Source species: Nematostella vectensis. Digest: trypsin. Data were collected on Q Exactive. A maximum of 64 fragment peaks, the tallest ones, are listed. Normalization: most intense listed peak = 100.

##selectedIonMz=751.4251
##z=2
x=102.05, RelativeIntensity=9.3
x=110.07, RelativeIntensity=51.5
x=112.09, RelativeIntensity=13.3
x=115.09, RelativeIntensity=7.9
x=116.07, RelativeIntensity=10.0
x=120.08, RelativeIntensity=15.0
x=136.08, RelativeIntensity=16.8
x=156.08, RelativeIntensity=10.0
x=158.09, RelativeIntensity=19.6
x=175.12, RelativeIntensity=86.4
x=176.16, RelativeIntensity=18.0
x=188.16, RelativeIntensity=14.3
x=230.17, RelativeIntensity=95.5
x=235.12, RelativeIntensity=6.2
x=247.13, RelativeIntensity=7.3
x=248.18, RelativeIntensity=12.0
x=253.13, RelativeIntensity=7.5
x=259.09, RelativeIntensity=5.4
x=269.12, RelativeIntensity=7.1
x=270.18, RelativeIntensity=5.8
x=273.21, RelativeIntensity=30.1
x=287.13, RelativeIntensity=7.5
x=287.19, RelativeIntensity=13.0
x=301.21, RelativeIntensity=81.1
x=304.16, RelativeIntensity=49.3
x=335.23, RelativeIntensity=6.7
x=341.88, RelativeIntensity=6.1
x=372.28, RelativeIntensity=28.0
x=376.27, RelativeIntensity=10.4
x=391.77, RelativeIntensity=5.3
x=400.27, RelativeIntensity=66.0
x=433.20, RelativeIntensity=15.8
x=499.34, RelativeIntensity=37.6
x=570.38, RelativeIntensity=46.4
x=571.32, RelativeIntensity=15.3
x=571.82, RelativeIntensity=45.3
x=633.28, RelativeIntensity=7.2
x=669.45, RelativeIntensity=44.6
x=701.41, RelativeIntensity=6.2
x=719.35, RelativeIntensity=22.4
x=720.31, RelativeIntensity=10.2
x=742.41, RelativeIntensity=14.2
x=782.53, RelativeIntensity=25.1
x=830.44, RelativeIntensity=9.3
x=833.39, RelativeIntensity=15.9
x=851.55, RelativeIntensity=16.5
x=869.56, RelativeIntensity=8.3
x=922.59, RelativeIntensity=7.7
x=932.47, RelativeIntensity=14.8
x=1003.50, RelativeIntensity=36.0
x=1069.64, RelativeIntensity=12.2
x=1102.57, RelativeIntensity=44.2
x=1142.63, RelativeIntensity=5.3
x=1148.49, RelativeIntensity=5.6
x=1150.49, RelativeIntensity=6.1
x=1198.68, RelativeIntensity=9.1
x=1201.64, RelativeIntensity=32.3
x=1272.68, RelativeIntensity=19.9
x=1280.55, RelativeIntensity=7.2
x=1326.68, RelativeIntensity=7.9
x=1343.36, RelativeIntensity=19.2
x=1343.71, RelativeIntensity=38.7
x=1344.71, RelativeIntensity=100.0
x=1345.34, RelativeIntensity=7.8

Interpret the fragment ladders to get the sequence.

For precursor m/z 751.4251 and charge 2+: neutral mass 1500.836 Da.

The y ladder begins at 19.018 (water plus a proton) and is read from the C-terminus:
y1 175.12: +156.10 = R
y2 304.16: +129.04 = E
y3 433.20: +129.04 = E
y5 633.28: +200.08 = possibly A + E
y6 720.31: +87.03 = S
y7 833.39: +113.08 = L/I
y8 932.47: +99.08 = V
y9 1003.50: +71.03 = A
y10 1102.57: +99.07 = V
y11 1201.64: +99.07 = V
Last y ion to whole peptide (MH+): 300.20 = A with the terminal +229.16

Beginning at a proton (1.007), read the b ions from the N-terminus:
b1 301.21: +300.20 = A with the terminal +229.16
b2 400.27: +99.06 = V
b3 499.34: +99.07 = V
b4 570.38: +71.04 = A
b5 669.45: +99.07 = V
b6 782.53: +113.08 = L/I
b7 869.56: +87.03 = S
b9 1069.64: +200.08 = possibly A + E
b10 1198.68: +129.04 = E
From the final b ion to the whole peptide (MH+ minus water): 285.15 = possibly E + R, or V + W

These steps get as far as (+229.16)-AVVAVLS<gap 200.08>EER, leaving the gaps open. Any L could be I.

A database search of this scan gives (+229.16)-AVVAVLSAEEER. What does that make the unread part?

- AE: calculated 200.080, observed 200.08
Its calculated mass is 1500.835 Da, and the precursor gives 1500.836.

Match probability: 99%
Explained peaks: 102.05 immonium E | 112.09 immonium R-NH3 | 158.09 y1-NH3 | 175.12 y1 | 230.17 cleaved tag | 259.09 internal-EE | 270.18 internal-VVA | 273.21 a1 | 287.13 y2-NH3 | 301.21 b1 | 304.16 y2 | 372.28 a2 | 400.27 b2 | 433.20 y3 | 499.34 b3 | 570.38 b4 | 633.28 y5 | 669.45 b5 | 720.31 y6 | 742.41 prec-H2O²⁺ | 782.53 b6 | 833.39 y7 | 851.55 b7-H2O | 869.56 b7 | 922.59 b8-H2O | 932.47 y8 | 1003.50 y9 | 1069.64 b9 | 1102.57 y10 | 1198.68 b10 | 1201.64 y11